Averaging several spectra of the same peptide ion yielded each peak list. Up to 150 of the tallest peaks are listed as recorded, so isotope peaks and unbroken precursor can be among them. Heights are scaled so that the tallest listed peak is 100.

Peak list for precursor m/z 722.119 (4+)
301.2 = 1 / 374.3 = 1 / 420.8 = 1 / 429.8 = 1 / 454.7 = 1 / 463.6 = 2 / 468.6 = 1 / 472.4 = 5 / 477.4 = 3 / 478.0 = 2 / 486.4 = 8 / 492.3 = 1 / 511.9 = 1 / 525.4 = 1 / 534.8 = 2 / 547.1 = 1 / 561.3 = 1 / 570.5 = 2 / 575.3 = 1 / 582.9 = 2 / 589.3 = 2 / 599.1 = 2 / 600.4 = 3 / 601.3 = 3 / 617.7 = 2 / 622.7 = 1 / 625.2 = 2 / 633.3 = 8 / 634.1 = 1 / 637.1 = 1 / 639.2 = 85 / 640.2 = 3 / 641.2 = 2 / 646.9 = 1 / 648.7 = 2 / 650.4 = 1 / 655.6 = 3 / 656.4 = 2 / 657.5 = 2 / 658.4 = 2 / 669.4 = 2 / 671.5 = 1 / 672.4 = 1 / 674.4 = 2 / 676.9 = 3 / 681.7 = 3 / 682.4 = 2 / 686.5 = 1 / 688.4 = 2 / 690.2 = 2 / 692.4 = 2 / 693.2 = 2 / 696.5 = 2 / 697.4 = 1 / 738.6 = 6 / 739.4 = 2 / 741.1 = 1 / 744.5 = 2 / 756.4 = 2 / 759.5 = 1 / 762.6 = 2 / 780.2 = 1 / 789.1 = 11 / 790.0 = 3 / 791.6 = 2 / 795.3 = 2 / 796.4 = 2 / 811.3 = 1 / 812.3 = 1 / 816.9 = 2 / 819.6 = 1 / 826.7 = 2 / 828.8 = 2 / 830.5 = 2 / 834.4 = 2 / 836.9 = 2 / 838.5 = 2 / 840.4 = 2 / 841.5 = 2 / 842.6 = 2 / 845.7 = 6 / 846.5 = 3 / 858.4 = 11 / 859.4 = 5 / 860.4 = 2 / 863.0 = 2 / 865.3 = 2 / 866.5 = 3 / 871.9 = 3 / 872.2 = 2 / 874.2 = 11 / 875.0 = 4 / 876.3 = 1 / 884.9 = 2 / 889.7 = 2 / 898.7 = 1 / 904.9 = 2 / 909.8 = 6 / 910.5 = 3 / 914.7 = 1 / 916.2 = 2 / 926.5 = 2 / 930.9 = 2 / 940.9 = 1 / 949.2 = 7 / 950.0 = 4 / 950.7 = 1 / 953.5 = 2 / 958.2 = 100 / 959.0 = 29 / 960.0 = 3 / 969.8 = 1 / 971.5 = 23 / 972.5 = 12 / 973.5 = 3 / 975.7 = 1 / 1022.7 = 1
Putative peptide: YHSLVGSNIPAGLTINAHFNGM[Oxidation]VMAVR
Reliability: 0.55
Other contenders: YHSLVGSNIPAGLTINAHFNGMVM[Oxidation]AVR - 0.40
Same sequence; the site is what is uncertain.
Source protein: Bifunctional protein TrpGD (trpGD, P00904)
Location: 132-158
Organism: Escherichia coli
Labelled peaks, assuming the first: 738.6 (y13^2); 789.1 (y14^2); 874.2 (y16^2); 958.2 (y18^2); 639.2 (y18^3); 600.4 (b5); 858.4 (b8); 971.5 (b9); 486.4 (b9^2); 655.6 (b13^2); 840.4 (b8-18); 859.4 (b8 isotope); 972.5 (b9 isotope)

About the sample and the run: Material from Escherichia coli was analysed. Fragmented by CID. Fragment m/z values are accurate only to about 0.5.